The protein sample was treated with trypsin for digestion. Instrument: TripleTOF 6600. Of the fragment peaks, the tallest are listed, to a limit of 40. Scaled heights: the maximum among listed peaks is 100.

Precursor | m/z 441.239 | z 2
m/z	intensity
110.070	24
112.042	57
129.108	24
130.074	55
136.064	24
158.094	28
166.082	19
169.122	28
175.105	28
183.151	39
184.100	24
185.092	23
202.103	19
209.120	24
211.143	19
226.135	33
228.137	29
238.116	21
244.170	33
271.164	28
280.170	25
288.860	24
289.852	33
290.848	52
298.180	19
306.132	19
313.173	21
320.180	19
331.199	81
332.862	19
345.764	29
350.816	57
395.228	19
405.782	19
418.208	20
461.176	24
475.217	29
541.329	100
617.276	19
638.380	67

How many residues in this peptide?
A total of 8 residues.

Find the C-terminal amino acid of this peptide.
K (lysine).

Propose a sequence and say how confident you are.
(ac)-SNPPISPK
Probability correct: 0.98

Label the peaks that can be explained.
mz,ion
244.170,y2
331.199,y3
541.329,y5
638.380,y6
395.228,int(PPIS)

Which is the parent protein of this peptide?
ABC-type transporter, permease components (Cgl2437, Q8NMX6), residues 2 to 9.